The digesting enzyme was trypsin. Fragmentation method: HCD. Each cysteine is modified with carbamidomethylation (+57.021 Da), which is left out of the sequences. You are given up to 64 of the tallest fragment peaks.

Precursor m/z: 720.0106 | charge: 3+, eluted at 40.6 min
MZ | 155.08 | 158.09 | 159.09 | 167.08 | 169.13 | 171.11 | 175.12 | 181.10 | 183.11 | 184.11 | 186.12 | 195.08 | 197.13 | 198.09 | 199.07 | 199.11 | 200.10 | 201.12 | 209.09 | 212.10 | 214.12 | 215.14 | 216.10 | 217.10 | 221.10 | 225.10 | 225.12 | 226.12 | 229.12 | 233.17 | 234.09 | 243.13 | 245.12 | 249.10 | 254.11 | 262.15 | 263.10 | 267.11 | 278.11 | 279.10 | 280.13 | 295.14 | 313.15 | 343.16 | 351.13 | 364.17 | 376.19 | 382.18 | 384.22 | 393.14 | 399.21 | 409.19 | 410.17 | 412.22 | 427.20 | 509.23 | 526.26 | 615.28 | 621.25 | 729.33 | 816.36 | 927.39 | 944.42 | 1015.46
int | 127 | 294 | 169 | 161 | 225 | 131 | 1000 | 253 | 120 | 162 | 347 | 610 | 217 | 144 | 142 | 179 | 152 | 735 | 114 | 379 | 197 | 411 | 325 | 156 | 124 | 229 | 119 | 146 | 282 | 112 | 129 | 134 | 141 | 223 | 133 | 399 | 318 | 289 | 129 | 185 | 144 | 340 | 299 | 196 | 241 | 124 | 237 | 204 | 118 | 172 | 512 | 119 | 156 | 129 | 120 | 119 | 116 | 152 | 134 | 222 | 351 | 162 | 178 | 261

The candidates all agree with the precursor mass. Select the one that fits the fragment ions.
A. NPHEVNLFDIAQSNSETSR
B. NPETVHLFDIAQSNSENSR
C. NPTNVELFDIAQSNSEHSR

NPTNVELFDIAQSNSEHSR, option C.

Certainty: firm
Fragment annotation:
mz,ion
175.12,y1
262.15,y2
399.21,y3
615.28,y5
729.33,y6
816.36,y7
944.42,y8
1015.46,y9
212.10,b2
313.15,b3
427.20,b4
526.26,b5
158.09,y1-NH3
245.12,y2-NH3
382.18,y3-NH3
927.39,y8-NH3
195.08,b2-NH3
295.14,b3-H2O
409.19,b4-H2O
410.17,b4-NH3
509.23,b5-NH3
184.11,a2
171.11,internal-PT-CO
181.10,internal-PT-H2O
186.12,internal-NV-CO
198.09,internal-TN-H2O
199.11,internal-PT
200.10,internal-AQ
201.12,internal-VE-CO
214.12,internal-NV
215.14,internal-EL-CO
216.10,internal-TN
225.10,internal-HS
225.12,internal-EL-H2O
229.12,internal-VE
243.13,internal-EL
249.10,internal-EH-H2O
263.10,internal-FD
267.11,internal-EH
343.16,internal-NVE
376.19,internal-LFD
412.22,internal-PTNV